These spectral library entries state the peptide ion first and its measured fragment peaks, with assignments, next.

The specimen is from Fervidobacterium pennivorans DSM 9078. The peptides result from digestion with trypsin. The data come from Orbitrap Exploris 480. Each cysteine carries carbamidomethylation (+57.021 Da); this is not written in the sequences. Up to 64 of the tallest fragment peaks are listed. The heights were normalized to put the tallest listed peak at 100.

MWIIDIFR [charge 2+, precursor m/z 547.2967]
120.081 (100.0) <imm(F)>;
129.102 (46.2);
130.065 (4.5);
130.086 (13.6);
132.102 (15.5);
133.061 (6.4);
136.075 (17.2);
141.102 (11.2);
143.118 (6.4);
147.113 (19.6);
153.102 (5.5);
157.134 (7.9);
159.058 (4.5);
159.091 (17.3) <imm(W)>;
167.081 (4.7);
169.097 (16.7);
171.112 (5.5);
173.128 (26.7);
175.119 (10.1) <y1>;
183.149 (4.5);
185.128 (6.2);
185.164 (4.7);
187.086 (6.0);
187.144 (6.5);
199.180 (8.1);
201.124 (29.1);
207.112 (4.3);
212.102 (8.7);
215.138 (7.0);
217.080 (4.9);
217.099 (4.3);
217.136 (9.6);
226.561 (15.9);
233.164 (22.2);
235.107 (13.0);
239.150 (6.9);
240.134 (5.2);
244.094 (6.6);
256.179 (6.2);
261.159 (11.8);
263.102 (5.4);
272.172 (5.0);
277.118 (7.0);
290.131 (26.6) <a2>;
294.182 (6.2);
312.154 (8.9);
318.127 (16.2) <b2>;
320.123 (4.7);
330.166 (19.1);
364.149 (5.6);
416.252 (9.7);
419.239 (4.5);
435.272 (8.8) <y3>;
477.224 (5.1);
520.289 (51.9);
550.295 (6.0) <y4>;
633.390 (4.4);
663.380 (18.9) <y5>;
734.449 (7.3);
776.465 (35.1) <y6>;
831.497 (8.9);
962.544 (11.5) <y7>;
1024.576 (7.0);
1137.659 (5.9)
Match confidence: firm